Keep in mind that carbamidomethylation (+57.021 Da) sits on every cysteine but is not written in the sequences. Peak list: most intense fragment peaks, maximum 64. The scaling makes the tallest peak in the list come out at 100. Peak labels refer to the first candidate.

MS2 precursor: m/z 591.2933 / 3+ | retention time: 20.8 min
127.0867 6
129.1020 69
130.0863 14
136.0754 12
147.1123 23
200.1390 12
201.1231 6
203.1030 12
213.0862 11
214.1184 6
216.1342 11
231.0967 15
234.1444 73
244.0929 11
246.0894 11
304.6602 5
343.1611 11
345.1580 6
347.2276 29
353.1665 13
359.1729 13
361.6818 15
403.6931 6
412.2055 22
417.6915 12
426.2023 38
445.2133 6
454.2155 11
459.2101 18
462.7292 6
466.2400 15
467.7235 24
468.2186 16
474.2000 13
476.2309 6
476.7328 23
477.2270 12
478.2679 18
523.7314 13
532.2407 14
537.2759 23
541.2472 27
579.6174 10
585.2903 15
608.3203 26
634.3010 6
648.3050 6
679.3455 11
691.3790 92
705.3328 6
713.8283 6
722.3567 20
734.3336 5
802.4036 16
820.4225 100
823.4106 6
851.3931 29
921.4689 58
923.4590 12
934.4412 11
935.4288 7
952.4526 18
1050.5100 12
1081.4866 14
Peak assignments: 147.1123 is y1, 234.1444 is y2, 347.2276 is y3, 478.2679 is y4, 691.3790 is y6, 820.4225 is y7, 921.4689 is y8, 1050.5100 is y9, 200.1390 is b2, 466.2400 is b4, 537.2759 is b5, 304.6602 is b6++, 722.3567 is b7, 361.6818 is b7++, 851.3931 is b8, 426.2023 is b8++, 952.4526 is b9, 1081.4866 is b10, 541.2472 is b10++, 129.1020 is y1-H2O, 130.0863 is y1-NH3, 216.1342 is y2-H2O, 802.4036 is y7-H2O, 713.8283 is y13-NH3++, 705.3328 is b7-NH3, 353.1665 is b7-NH3++, 417.6915 is b8-NH3++, 934.4412 is b9-H2O, 467.7235 is b9-H2O++, 532.2407 is b10-H2O++, 585.2903 is precursor-H2O+++, 201.1231 is internal-IS, 203.1030 is internal-ET-CO, 213.0862 is internal-ET-H2O, 214.1184 is internal-VN, 231.0967 is internal-ET, 244.0929 is internal-NE, 246.0894 is internal-NM, 343.1611 is internal-EVN, 345.1580 is internal-VNM, 359.1729 is internal-NMI, 459.2101 is internal-ETEV, 474.2000 is internal-EVNM
Proposed peptide: AKEHAANETEVNMISK
Certainty: firm
Other possibilities: nothing close
Molecular formula: C73H122N22O27S | Intensity explained: 81% | Bond coverage: 12 of 15 | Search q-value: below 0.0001 | Protein: Dipeptidyl peptidase 3 (100117644, A0A7M7H393) | Protein positions: 318-333 | Organism: Nasonia vitripennis | Residues whose order the peaks leave open: A1-K2, E3-H4, V11-N12

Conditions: Taxonomy: Nasonia vitripennis. The digesting enzyme was trypsin. Instrument: Q Exactive HF.